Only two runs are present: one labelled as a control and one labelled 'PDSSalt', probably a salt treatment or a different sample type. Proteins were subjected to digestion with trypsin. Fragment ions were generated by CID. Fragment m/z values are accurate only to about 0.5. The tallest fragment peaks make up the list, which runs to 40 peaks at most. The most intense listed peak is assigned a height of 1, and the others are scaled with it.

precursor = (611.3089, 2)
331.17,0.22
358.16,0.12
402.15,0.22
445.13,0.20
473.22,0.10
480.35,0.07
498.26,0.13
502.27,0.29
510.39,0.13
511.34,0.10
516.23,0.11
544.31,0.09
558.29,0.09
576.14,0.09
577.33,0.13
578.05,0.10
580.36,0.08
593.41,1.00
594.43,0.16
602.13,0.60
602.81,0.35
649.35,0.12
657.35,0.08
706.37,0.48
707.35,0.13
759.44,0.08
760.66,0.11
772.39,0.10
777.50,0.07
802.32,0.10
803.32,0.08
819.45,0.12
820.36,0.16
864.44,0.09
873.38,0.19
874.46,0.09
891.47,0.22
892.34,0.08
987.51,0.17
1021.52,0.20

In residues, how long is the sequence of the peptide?
The peptide is 12 residues long.

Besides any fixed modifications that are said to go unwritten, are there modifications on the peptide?
No, there is none to report.

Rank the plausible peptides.
SFNTDLAAAPSK
Confidence: 0.99
Alternative assignments: none close

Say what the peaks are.
602.13 prec-H2O++, 331.17 y3, 891.47 b9, 402.15 y4, 873.38 y9 or b9-H2O, 987.51 y10, 820.36 b8, 772.39 y8, 473.22 y5, 802.32 b8-H2O, 544.31 y6, 657.35 y7, 892.34 b9 M+1

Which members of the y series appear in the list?
y3, y4, y5, y6, y7, y8 and y10.

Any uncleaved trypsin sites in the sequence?
The peptide contains none.